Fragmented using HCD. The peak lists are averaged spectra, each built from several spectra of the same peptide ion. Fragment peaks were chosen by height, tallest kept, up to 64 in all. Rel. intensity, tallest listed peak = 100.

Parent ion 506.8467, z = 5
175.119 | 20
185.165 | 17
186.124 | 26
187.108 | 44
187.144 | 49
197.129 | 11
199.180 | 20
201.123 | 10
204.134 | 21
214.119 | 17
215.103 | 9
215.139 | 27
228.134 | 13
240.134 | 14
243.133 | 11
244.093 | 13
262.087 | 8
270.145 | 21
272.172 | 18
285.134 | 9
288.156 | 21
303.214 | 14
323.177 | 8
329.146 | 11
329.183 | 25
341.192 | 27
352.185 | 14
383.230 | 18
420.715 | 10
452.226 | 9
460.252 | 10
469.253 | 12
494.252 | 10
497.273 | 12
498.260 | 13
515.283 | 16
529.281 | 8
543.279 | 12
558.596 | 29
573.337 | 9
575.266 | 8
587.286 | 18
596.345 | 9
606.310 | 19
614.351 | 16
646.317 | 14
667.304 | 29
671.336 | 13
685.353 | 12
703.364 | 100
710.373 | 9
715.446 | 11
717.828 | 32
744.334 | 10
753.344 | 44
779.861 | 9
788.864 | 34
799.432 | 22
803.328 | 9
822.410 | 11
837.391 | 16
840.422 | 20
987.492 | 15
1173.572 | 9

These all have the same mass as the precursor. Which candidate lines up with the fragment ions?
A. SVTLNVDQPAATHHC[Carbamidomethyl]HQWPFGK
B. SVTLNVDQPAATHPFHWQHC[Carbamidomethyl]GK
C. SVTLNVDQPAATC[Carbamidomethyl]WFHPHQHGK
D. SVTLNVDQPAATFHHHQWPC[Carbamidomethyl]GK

C

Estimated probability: 99%
Ions assigned:
ion	m/z
y2-H2O	186.12
b2	187.11
internal TL-CO	187.14
internal TL-H2O	197.13
internal VT	201.12
y2	204.13
internal NV	214.12
internal VD	215.10
internal TL	215.14
internal LN	228.13
internal PAA	240.13
internal DQ	244.09
internal TC[Carbamidomethyl]	262.09
b3-H2O	270.15
internal FH	285.13
b3	288.16
internal NVD	329.15
internal TLN	329.18
y3	341.19
y6²⁺	352.19
b4-H2O	383.23
y7²⁺	420.72
y4-NH3	452.23
y4	469.25
y8²⁺	494.25
b5-H2O	497.27
b5-NH3	498.26
b5	515.28
y14³⁺	558.60
y9²⁺	587.29
b6-H2O	596.35
y5	606.31
b6	614.35
y10²⁺	667.30
y6	703.36
y11²⁺	717.83
y12-H2O²⁺	744.33
y12²⁺	753.34
y13-H2O²⁺	779.86
y13²⁺	788.86
y14²⁺	837.39
y7	840.42
y8	987.49
y9	1173.57